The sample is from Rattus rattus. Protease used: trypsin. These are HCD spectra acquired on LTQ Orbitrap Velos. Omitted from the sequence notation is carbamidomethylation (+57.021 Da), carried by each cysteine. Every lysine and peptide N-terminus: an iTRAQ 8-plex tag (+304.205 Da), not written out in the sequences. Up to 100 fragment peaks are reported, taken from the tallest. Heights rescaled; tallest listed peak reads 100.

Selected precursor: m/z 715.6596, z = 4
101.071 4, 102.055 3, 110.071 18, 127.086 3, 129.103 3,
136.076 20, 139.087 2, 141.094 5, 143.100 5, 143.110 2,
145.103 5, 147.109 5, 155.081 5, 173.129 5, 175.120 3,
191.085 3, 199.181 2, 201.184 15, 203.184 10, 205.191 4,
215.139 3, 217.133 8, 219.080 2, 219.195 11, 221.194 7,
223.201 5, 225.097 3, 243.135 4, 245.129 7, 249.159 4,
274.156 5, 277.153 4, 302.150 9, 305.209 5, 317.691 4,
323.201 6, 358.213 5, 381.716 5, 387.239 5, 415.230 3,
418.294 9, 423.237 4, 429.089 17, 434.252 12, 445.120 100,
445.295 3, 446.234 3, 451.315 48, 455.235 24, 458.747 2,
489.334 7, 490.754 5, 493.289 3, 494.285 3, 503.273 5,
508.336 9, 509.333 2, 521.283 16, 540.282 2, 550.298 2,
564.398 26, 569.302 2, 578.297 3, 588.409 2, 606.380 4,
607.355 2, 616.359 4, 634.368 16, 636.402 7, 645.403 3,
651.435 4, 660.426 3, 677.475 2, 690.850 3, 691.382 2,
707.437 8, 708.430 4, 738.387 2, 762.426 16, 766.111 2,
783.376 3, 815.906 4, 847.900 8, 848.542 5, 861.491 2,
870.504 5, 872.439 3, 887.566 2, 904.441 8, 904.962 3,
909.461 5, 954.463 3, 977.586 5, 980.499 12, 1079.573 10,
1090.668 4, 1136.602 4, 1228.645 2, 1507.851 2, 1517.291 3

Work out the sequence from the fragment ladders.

Precursor m/z 715.6596, charge 4+, neutral mass 2858.609 Da.

y-ion ladder, read starting at the C-terminus, from H2O plus a proton (19.018):
y1 451.315: +432.297 = K(+304.21)
y2 564.398: +113.083 = L/I
y3 677.475: +113.077 = L/I
y5 848.542: +171.067 = perhaps G + N (order unknown)
y6 977.586: +129.044 = E
y7 1090.668: +113.082 = L/I
Step from the last y ion to MH+: 1768.95 = an unassigned stretch

We read the b series from the N-terminus, starting from a proton (1.007):
b1 434.252: +433.245 = E with the terminal +304.21
b2 521.283: +87.031 = S
b3 634.368: +113.085 = L/I
b4 762.426: +128.058 = Q
b5 909.461: +147.035 = M(+15.99)
b6 980.499: +71.038 = A
b7 1079.573: +99.074 = V

Given the precursor mass, the b ion at 1079.573 and the y ion at 1090.668 break bonds that are 690.38 apart: an unassigned stretch

From these steps alone: ESLQM[Oxidation]AV[690.38 Da]LE[171.067 Da]LLK. L stands for leucine or isoleucine, which have the same mass.

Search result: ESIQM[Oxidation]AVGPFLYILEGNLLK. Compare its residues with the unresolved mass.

The gap of 690.38 is GPFLYI, calculated 690.374.
The gap of 171.067 is GN, calculated 171.064.
The whole peptide comes to 2858.608 Da, against 2858.609 measured.

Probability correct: 99%
What each peak is: 451.32 -> y1, 564.40 -> y2, 136.08 -> immonium Y, 762.43 -> b4, 521.28 -> b2, 634.37 -> b3, 980.50 -> b6, 434.25 -> b1, 1079.57 -> b7, 302.15 -> int GPF, 503.27 -> b2-H2O, 305.21 -> tag ion, 848.54 -> y5, 909.46 -> b5, 358.21 -> int PFL, 977.59 -> y6, 606.38 -> a3, 616.36 -> b3-H2O, 101.07 -> immonium Q, 1090.67 -> y7, 415.23 -> int GPFL, 102.06 -> immonium E, 493.29 -> a2, 677.48 -> y3